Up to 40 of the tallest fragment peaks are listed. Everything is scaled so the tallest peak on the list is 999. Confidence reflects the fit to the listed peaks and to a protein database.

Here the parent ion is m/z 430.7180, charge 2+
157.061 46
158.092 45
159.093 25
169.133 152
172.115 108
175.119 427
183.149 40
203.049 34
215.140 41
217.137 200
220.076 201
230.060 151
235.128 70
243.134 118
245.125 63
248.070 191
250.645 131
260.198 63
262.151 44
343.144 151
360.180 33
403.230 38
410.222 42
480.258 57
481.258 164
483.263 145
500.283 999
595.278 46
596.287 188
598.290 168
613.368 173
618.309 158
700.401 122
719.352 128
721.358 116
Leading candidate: C(cam)SLPLDR 99%
Modified residues: carbamidomethylation on C1 | Molecular formula: C35H61N11O12S | Precursor mass error: -0.9 ppm | Matched intensity: 54% | Observed mass: 859.421 Da | Stretches of unproven order: L5-D6
Peaks accounted for: y(1) = 175.119; y(3) = 403.230; y(4) = 500.283; y(4)²⁺ = 250.645; y(5) = 613.368; y(6) = 700.401; b(2) = 248.070; y(1)-NH3 = 158.092; b(2)-H2O = 230.060; b(3)-H2O = 343.144; a(2) = 220.076

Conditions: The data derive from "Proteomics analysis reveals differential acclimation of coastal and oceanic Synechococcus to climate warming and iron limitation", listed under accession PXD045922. Recorded for this sample: organism: Synechococcus sp; material: cells; medium: Aquil synthetic seawater. Enzymatic digestion was performed using trypsin. MS instrument: Q Exactive.